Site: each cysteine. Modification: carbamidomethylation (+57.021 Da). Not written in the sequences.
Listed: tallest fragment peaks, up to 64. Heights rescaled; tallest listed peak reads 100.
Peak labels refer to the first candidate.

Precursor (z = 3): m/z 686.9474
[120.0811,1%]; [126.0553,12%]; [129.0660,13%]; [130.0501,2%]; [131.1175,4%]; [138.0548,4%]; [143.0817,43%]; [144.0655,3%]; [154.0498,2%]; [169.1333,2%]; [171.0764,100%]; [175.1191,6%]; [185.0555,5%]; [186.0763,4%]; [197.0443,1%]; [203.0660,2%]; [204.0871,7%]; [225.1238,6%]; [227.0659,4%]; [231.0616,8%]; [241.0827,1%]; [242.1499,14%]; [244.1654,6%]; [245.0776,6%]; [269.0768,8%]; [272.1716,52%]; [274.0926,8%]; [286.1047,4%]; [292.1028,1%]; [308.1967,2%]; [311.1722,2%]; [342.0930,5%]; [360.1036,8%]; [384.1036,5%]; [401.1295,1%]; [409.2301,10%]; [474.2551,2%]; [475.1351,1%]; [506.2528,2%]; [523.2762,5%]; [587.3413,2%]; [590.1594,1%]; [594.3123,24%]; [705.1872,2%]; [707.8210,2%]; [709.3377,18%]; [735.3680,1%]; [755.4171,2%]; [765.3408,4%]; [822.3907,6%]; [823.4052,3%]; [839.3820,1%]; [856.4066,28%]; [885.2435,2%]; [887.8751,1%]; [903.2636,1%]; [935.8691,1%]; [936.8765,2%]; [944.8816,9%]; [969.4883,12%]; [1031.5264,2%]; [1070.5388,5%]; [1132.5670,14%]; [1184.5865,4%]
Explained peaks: [(171.0764, "b1"), (272.1716, "y2"), (143.0817, "a1"), (856.4066, "y7"), (594.3123, "y5"), (709.3377, "y6"), (969.4883, "y8"), (409.2301, "y3"), (944.8816, "y16^2"), (231.0616, "internal DD"), (360.1036, "internal DDE"), (269.0768, "b2-NH3"), (175.1191, "y1"), (245.0776, "internal DE"), (1070.5388, "y9"), (523.2762, "y4"), (384.1036, "b3-NH3"), (342.0930, "internal DDE-H2O"), (227.0659, "internal DE-H2O"), (1184.5865, "y10"), (286.1047, "b2"), (765.3408, "y13^2"), (707.8210, "y12^2"), (506.2528, "y4-NH3"), (203.0660, "internal DD-CO"), (401.1295, "b3"), (839.3820, "y7-NH3"), (935.8691, "y16-H2O^2"), (120.0811, "Imm-F")]
Candidate sequences: {"[Acetyl]-QDDEDDDNTLFDANHPR": "99%"}
Modified residues: acetylation on the N-terminus
Theoretical neutral mass: 2057.8199 Da
Mass error: +0.2 ppm
Backbone bonds with an ion: 15 of 16
Protein: Membrane protein FAM174A (FAM174A, Q8TBP5)
Residues the ladder does not order: none

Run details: Organism(s): Homo sapiens. Note that fragmentation was by HCD.